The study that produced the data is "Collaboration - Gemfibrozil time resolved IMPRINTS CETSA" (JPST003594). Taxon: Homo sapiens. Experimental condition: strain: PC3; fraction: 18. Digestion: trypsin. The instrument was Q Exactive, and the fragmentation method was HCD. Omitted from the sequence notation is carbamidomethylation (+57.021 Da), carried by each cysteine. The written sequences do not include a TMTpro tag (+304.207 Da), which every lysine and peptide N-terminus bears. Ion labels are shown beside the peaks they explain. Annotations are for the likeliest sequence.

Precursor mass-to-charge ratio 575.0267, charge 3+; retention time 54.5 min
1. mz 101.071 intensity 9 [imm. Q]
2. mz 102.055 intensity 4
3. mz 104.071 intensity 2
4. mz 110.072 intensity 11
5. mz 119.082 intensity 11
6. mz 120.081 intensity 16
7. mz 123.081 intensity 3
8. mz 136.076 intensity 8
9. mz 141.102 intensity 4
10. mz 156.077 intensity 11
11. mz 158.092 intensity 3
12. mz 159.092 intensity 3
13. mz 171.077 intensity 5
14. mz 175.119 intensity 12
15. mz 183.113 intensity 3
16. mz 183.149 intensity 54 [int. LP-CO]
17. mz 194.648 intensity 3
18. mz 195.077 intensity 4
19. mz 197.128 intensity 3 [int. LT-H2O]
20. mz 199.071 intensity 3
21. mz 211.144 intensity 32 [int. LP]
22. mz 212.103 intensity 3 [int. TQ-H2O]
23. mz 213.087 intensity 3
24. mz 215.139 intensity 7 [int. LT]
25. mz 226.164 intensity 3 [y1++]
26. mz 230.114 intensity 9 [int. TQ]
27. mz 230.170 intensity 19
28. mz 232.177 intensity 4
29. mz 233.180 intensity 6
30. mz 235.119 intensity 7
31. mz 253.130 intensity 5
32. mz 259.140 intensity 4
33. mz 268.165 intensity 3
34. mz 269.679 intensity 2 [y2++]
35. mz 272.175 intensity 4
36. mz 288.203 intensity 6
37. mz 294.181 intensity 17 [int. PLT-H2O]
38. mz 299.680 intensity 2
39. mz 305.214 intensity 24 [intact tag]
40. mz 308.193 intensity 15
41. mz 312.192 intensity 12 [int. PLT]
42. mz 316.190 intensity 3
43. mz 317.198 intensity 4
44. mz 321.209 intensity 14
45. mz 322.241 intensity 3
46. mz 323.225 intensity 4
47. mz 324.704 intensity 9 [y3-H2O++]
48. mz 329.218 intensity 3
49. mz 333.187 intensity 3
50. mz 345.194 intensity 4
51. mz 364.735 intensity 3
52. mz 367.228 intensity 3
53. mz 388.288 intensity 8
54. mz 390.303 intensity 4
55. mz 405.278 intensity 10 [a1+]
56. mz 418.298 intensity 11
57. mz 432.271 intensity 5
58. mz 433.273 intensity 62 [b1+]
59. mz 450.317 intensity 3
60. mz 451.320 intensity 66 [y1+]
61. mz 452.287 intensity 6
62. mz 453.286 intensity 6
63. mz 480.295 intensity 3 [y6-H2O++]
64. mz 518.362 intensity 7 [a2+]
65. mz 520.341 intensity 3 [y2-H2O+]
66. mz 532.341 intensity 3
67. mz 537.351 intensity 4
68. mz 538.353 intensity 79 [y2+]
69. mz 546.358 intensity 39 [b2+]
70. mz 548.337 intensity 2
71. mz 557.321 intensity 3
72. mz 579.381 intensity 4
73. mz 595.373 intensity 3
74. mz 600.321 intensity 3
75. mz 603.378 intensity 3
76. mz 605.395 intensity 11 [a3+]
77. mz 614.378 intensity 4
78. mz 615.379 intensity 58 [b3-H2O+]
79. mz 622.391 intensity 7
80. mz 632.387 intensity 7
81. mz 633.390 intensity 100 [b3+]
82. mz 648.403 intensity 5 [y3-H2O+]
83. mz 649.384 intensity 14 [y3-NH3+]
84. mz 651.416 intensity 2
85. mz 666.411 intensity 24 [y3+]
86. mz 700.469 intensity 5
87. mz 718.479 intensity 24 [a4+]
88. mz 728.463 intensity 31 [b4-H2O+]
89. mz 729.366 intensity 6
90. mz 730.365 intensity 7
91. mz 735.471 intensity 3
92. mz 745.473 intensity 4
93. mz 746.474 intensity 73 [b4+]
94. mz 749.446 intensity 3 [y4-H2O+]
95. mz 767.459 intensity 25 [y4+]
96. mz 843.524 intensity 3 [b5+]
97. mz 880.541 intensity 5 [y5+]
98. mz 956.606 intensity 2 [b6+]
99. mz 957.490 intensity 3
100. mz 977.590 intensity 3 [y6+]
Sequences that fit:
#1 QLSLPLTQSK: 0.99
Molecular formula: C65[13C]14H137N15[15N]4O22 | Calculated monoisotopic mass: 1722.0537 Da | Error: +2.7 ppm | Backbone bonds with an ion: 9 of 9 | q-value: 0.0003 | Protein match: Myotubularin-related protein 12 (MTMR12, Q9C0I1) | Precursor neutral mass: 1722.058 Da